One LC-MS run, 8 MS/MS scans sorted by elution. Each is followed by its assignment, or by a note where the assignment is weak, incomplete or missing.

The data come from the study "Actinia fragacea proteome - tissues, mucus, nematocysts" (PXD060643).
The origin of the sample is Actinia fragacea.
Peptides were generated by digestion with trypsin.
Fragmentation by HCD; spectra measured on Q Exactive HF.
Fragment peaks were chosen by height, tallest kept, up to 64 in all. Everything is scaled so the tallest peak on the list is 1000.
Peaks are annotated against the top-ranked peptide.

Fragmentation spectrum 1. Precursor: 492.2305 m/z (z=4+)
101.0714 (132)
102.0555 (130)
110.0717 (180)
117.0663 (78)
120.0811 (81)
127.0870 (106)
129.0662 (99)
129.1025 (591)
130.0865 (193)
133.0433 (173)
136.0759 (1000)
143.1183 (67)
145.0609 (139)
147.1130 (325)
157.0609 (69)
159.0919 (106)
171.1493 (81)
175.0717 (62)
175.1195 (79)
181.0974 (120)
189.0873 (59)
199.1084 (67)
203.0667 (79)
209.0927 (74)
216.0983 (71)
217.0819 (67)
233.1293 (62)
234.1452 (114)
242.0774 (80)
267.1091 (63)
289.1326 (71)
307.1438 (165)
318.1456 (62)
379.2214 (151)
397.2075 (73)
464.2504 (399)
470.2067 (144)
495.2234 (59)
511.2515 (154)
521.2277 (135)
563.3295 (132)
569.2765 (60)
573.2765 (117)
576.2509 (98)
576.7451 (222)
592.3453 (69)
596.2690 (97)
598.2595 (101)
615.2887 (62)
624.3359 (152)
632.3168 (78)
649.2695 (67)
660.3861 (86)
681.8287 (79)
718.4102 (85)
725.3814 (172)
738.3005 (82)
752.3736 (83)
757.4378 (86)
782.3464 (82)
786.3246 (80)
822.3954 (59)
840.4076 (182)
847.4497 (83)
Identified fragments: 136.0759 = immonium Y | 129.1025 = y1-H2O | 464.2504 = y4 | 147.1130 = y1 | 576.7451 = y9-NH3²⁺ | 130.0865 = y1-NH3 | 133.0433 = immonium C(cam) | 521.2277 = y8²⁺ | 101.0714 = immonium Q | 102.0555 = immonium E | 576.2509 = y9-H2O²⁺ | 752.3736 = y6 | 632.3168 = b5 | 216.0983 = b2 | 592.3453 = y5 | 318.1456 = int(PGY) | 615.2887 = b5-NH3
Rank 1: NTRPYYQC(+57.02)EC(+57.02)KPGYK via the M+2 peak
Match probability: 98%

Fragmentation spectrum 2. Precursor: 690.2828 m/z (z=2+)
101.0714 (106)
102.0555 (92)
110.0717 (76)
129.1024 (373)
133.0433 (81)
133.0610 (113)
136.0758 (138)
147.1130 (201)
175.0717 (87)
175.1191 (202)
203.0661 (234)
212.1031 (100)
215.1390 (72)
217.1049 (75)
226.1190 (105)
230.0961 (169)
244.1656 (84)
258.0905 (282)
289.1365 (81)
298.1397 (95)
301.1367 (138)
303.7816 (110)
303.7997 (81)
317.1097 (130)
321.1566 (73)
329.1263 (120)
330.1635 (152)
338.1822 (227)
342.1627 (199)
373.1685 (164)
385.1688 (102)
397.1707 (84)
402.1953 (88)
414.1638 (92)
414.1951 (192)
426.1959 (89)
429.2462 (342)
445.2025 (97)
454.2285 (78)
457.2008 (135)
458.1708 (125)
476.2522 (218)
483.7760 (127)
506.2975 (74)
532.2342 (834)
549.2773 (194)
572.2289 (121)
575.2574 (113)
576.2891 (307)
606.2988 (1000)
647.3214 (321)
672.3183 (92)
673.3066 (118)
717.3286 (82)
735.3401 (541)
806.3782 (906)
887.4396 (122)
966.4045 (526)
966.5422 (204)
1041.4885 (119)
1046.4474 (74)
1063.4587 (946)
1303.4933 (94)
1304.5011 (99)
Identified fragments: 606.2988 = y5 | 1063.4587 = y9 | 806.3782 = y7 | 532.2342 = y9²⁺ | 735.3401 = y6 | 966.4045 = y8 | 258.0905 = int(PC(+57.02)) | 203.0661 = b2 | 338.1822 = y2 | 175.1191 = y1 | 549.2773 = y4 | 230.0961 = int(PC(+57.02)-CO) | 136.0758 = immonium Y | 317.1097 = b3 | 458.1708 = int(PC(+57.02)AE) | 329.1263 = int(PC(+57.02)A) | 212.1031 = int(NP) | 102.0555 = immonium E | 414.1638 = b4 | 175.0717 = a2 | 717.3286 = y6-H2O | 133.0433 = immonium C(cam) | 321.1566 = y2-NH3
Rank 1: SDNPC(+57.02)AEGPNYR
Match probability: 90%

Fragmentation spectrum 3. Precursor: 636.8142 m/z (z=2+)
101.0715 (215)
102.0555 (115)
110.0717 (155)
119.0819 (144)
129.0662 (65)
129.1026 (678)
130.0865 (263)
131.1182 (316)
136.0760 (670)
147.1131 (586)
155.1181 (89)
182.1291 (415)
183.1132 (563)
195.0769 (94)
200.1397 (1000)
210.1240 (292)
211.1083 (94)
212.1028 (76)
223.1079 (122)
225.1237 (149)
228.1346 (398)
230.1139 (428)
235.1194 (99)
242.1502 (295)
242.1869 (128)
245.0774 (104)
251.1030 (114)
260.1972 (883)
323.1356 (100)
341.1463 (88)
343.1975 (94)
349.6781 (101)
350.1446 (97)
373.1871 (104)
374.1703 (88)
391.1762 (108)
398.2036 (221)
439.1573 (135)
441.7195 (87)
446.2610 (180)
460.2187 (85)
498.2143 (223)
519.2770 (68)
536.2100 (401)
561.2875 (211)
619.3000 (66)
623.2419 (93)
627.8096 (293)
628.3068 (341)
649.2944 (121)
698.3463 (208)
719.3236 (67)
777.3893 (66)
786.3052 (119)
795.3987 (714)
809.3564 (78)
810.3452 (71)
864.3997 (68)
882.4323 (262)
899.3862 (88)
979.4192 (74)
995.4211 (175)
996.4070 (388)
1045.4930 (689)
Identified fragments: 200.1397 = a2 | 260.1972 = y2 | 795.3987 = y7 | 1045.4930 = y9 | 129.1026 = y1-H2O | 136.0760 = immonium Y | 147.1131 = y1 | 536.2100 = int(PHDAD) | 228.1346 = b2 | 996.4070 = b9-NH3 | 628.3068 = prec-NH3²⁺ | 627.8096 = prec-H2O²⁺ | 210.1240 = b2-H2O | 130.0865 = y1-NH3 | 882.4323 = y8 | 498.2143 = b9-H2O²⁺ | 398.2036 = y7²⁺ | 101.0715 = a1 | 561.2875 = y5 | 698.3463 = y6 | 446.2610 = y4 | 995.4211 = b9-H2O | 110.0717 = immonium H | 439.1573 = int(HDAD) | 242.1869 = y2-H2O | 223.1079 = int(YS-CO) | 649.2944 = int(PHDADL) | 251.1030 = int(YS) | 373.1871 = b3-H2O | 349.6781 = y6²⁺ | 235.1194 = int(PH) | 350.1446 = int(PHD) | 211.1083 = b2-NH3 | 374.1703 = b3-NH3 | 441.7195 = y8²⁺ | 460.2187 = b4-H2O | 809.3564 = b7-H2O | 810.3452 = b7-NH3 | 777.3893 = y7-H2O
Rank 1: QVYSPHDADLK
Match probability: 75%

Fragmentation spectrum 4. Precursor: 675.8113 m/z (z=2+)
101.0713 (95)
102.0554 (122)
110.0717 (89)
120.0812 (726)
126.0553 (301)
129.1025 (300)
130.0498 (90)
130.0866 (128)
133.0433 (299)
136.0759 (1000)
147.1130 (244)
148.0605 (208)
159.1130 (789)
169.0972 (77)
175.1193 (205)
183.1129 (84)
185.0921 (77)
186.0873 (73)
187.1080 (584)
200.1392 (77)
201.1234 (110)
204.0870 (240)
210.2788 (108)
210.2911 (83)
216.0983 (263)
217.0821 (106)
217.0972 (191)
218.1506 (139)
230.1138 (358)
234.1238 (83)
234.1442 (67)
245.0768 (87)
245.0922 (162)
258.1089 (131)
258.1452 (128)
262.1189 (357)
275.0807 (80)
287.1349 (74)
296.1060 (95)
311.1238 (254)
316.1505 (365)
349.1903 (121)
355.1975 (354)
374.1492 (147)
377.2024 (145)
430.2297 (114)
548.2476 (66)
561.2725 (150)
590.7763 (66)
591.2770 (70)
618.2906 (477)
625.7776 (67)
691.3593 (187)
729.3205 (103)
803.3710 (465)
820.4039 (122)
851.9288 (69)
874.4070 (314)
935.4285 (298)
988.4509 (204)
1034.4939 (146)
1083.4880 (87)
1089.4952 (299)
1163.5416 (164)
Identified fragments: 120.0812 = immonium F | 618.2906 = y6 | 803.3710 = y8 | 262.1189 = b2 | 874.4070 = y9 | 129.1025 = y1-H2O | 1089.4952 = y11 | 147.1130 = y1 | 988.4509 = y10 | 245.0922 = b2-NH3 | 561.2725 = y5 | 218.1506 = y2 | 130.0866 = y1-NH3 | 349.1903 = y3 | 201.1234 = y2-NH3 | 729.3205 = y7-NH3 | 101.0713 = immonium Q | 234.1238 = a2 | 200.1392 = y2-H2O | 287.1349 = int(TNA) | 548.2476 = b5
Rank 1: FNTNAGQGPDMAK
Match probability: 99%

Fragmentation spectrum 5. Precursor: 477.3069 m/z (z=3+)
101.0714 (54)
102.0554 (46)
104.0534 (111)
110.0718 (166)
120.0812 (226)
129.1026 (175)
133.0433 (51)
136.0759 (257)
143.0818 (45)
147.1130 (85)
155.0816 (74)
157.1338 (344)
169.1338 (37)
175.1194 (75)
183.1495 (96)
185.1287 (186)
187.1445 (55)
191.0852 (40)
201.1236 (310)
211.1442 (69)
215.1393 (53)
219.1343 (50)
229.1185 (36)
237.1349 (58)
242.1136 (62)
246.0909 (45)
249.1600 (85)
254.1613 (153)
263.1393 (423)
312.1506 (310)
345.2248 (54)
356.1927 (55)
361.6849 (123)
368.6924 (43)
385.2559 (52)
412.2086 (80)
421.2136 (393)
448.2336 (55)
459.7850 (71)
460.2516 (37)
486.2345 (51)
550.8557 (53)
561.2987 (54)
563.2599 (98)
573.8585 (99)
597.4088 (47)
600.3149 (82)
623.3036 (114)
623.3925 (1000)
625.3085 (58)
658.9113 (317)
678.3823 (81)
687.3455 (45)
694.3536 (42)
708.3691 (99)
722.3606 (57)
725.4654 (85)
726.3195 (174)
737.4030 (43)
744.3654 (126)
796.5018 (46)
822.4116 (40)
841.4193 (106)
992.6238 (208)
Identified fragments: 623.3925 = y12²⁺ | 157.1338 = a2 | 658.9113 = y13²⁺ | 992.6238 = y10 | 185.1287 = b2 | 725.4654 = y7 | 597.4088 = y5 | 796.5018 = y8
Rank 1: IAPRPVAGAIRPIV
Match probability: 85%

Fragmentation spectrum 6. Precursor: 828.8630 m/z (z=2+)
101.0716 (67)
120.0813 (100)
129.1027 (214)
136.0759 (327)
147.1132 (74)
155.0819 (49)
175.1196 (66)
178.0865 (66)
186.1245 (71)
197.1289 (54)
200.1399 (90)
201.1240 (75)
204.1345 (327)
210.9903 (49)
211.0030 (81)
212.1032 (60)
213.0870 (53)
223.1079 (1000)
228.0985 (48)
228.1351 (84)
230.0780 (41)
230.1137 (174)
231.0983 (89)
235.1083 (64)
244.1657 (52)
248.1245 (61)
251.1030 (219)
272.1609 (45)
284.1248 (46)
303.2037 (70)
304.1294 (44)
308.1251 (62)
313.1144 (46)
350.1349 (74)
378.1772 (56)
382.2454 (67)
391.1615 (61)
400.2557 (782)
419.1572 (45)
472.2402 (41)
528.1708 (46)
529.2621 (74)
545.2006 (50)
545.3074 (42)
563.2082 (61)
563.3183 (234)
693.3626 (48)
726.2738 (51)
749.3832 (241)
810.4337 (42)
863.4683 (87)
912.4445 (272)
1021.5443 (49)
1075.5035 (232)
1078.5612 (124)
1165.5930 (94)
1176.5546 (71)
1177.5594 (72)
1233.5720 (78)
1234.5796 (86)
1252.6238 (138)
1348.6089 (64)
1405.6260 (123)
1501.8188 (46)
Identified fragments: 223.1079 = a2 | 400.2557 = y4 | 204.1345 = y2 | 136.0759 = immonium Y | 912.4445 = y8 | 749.3832 = y7 | 563.3183 = y5 | 1075.5035 = y9 | 251.1030 = b2 | 129.1027 = y1-H2O | 1405.6260 = y13 | 1234.5796 = y11 iso1 | 1233.5720 = y11 | 147.1132 = y1 | 350.1349 = int(YGE) | 1177.5594 = y10 iso1 | 1176.5546 = y10 | 186.1245 = y2-H2O | 303.2037 = y3 | 382.2454 = y4-H2O | 1348.6089 = y12 | 308.1251 = b3 | 563.2082 = b6-H2O | 197.1289 = int(PV) | 726.2738 = b7-H2O | 230.0780 = int(GDG)
Rank 1: SYGDGTYYGEYPVGK via the M+1 peak
Match probability: 90%

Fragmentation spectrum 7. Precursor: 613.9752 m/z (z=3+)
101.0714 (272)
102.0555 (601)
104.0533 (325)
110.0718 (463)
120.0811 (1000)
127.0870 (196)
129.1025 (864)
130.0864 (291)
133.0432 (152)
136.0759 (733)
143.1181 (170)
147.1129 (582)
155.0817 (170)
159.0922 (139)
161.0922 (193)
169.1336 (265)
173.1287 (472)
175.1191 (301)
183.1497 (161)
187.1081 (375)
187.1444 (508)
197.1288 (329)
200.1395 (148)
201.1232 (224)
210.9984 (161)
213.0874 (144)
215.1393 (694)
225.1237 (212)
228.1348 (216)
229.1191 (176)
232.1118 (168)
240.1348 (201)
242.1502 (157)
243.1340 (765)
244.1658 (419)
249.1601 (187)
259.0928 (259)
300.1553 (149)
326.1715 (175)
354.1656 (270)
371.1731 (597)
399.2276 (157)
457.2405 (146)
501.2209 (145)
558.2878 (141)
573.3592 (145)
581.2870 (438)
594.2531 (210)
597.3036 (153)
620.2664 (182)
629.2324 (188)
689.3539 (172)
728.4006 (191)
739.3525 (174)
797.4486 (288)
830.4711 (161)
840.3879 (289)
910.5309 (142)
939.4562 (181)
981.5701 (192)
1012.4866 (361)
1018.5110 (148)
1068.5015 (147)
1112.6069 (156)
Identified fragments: 129.1025 = y1-H2O | 102.0555 = immonium E | 147.1129 = y1 | 110.0718 = immonium H | 197.1288 = b2 | 104.0533 = immonium M | 130.0864 = y1-NH3 | 797.4486 = y7 | 169.1336 = a2 | 981.5701 = y9 | 399.2276 = y7²⁺ | 1112.6069 = y10 | 133.0432 = immonium C(cam) | 573.3592 = y5 | 910.5309 = y8
Rank 1: VPGGGAC(+57.02)EMALAH(+15.99)ALIEK
Match probability: 60%

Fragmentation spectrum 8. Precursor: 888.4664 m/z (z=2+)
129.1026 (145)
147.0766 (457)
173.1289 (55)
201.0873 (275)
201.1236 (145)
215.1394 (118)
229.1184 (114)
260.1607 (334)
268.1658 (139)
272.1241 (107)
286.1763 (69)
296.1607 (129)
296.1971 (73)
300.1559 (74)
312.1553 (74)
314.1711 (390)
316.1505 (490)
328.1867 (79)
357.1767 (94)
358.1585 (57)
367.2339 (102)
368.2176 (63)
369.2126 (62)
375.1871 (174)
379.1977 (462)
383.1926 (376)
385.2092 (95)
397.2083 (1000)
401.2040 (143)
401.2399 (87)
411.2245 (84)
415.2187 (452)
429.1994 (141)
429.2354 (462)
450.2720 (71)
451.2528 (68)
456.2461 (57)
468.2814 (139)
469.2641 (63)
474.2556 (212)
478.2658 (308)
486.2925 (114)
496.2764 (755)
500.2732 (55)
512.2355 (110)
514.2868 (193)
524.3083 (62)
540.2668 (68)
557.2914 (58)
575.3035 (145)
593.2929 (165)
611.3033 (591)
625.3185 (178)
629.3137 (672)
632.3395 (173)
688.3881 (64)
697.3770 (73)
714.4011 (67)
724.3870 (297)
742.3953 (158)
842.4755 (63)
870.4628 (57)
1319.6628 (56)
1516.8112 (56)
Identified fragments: 478.2658 = y4 | 724.3870 = y13²⁺ | 514.2868 = y10²⁺ | 632.3395 = y6 | 201.1236 = a2 | 129.1026 = y1-H2O | 229.1184 = b2 | 328.1867 = b3 | 842.4755 = y8 | 1319.6628 = y12
Rank 1: LDVKYEGQPIPGSPFK via the M+1 peak
Match probability: 40%